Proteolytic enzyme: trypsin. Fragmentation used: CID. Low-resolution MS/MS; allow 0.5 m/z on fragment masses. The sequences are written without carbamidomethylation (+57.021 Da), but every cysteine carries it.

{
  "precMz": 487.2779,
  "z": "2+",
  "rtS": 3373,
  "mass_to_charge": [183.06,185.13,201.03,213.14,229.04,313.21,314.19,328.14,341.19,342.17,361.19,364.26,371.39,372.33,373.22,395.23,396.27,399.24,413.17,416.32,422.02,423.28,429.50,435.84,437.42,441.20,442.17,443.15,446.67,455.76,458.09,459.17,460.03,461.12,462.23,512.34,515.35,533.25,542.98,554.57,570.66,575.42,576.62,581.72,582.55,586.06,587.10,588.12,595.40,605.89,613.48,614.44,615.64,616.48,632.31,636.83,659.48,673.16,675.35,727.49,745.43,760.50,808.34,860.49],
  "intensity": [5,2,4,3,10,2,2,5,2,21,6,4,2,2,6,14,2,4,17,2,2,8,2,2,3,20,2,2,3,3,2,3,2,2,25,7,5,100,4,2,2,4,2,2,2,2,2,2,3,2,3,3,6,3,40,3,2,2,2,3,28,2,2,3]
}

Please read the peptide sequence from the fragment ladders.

Precursor record: m/z 487.2779 | charge 2+ | neutral mass 972.541 Da.

y series, read from the C-terminus, beginning at water plus a proton (19.018):
y2 361.19: +342.17 = perhaps R + W (order unknown)
y3 462.23: +101.04 = T
y4 533.25: +71.02 = A
y5 632.31: +99.06 = V
y6 745.43: +113.12 = L/I
y7 860.49: +115.06 = D
Interval from the last y ion to the full peptide (MH+): 113.06 = L/I

Reading from the N-terminal end, the b series starts at a proton (1.007):
b2 229.04: +228.03 = perhaps D + L/I, or E + V, or M + P, or N + N (order unknown)
b3 342.17: +113.13 = L/I
b4 441.20: +99.03 = V
b5 512.34: +71.14 = A
From the last b ion to the whole peptide (MH+ - H2O): 443.20 = a gap (residues unknown)

Reading, N- to C-terminus: LDLVAT{342.17} (unresolved stretches are given as masses). L = Leu or Ile.

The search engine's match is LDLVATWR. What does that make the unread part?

342.17 = WR (calculated 342.180)
The peptide's calculated mass is 972.539 Da.

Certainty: near certain
Labelled peaks:
533.25 → y4
632.31 → y5
745.43 → y6
462.23 → y3
342.17 → b3
441.20 → b4
413.17 → a4
229.04 → b2
423.28 → b4-H2O
512.34 → b5
361.19 → y2
373.22 → y6 2+
515.35 → y4-H2O
201.03 → a2
860.49 → y7
727.49 → y6-H2O
595.40 → b6-H2O
442.17 → b4 isotope